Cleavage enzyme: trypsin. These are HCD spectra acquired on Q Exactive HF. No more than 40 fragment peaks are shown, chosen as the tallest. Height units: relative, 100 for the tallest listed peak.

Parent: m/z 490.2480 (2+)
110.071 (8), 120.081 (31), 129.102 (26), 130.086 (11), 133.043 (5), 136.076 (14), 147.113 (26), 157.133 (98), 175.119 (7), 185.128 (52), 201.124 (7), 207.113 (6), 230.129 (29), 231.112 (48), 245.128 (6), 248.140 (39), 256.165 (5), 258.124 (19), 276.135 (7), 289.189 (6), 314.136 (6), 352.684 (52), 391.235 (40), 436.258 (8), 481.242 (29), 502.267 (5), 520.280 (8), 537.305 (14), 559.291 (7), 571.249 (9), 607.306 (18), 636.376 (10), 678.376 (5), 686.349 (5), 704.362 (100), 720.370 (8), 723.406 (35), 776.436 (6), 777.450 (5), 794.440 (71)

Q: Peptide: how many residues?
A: 8 residues in total.

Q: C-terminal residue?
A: Lysine, i.e. K.

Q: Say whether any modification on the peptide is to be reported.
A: No reportable modification.

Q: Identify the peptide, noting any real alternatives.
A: QFPSEPFK
Est. probability: 99%

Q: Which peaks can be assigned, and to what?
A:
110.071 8 ?
120.081 31 imm. F
129.102 26 y1-H2O
130.086 11 y1-NH3
133.043 5 ?
136.076 14 ?
147.113 26 y1
157.133 98 ?
175.119 7 ?
185.128 52 ?
201.124 7 ?
207.113 6 ?
230.129 29 ?
231.112 48 ?
245.128 6 internal FP
248.140 39 a2
256.165 5 ?
258.124 19 b2-H2O
276.135 7 b2
289.189 6 ?
314.136 6 internal PSE
352.684 52 y6++
391.235 40 y3
436.258 8 ?
481.242 29 p-H2O++
502.267 5 y4-H2O
520.280 8 y4
537.305 14 ?
559.291 7 ?
571.249 9 b5-H2O
607.306 18 y5
636.376 10 ?
678.376 5 ?
686.349 5 y6-H2O
704.362 100 y6
720.370 8 ?
723.406 35 ?
776.436 6 ?
777.450 5 ?
794.440 71 ?
Likely co-fragmented peptide: ALASVTFAAK/2 at m/z 489.78, with 185.128 b2; 256.165 b3; 289.189 y3; 436.258 y4; 537.305 y5; 636.376 y6; 723.406 y7; 794.440 y8